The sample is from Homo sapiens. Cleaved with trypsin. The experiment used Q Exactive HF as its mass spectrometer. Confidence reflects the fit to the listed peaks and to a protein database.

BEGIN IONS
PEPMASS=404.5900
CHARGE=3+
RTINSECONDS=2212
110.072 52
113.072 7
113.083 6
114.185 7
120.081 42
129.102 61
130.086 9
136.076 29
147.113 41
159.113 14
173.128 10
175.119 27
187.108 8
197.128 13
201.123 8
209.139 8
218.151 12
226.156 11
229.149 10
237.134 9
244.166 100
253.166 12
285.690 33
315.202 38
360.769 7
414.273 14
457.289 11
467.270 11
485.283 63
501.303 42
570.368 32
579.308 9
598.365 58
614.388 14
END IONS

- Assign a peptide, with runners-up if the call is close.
  LRQSLLSVAPK
Reliability: 90%
Close rivals: -

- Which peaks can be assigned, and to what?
  244.166 y2, 485.283 b4, 129.102 y1-H2O, 598.365 b5, 501.303 y5, 147.113 y1, 315.202 y3, 570.368 a5, 414.273 y4, 159.113 int SV-CO, 614.388 y6, 253.166 b2-NH3, 457.289 a4, 467.270 b4-H2O, 226.156 y2-H2O, 173.128 int SL-CO, 130.086 y1-NH3, 187.108 int SV, 201.123 int SL

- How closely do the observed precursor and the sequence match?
  The deviation from the calculated m/z of 404.5872 is +6.9 ppm.

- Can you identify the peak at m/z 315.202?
  Peak m/z 315.202 -> y3: the last 3 residues (APK), charge 1+.

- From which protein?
  4-aminobutyrate aminotransferase, mitochondrial (ABAT, P80404), residues 143 to 153.

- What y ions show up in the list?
  y1, y2, y3, y4, y5 and y6.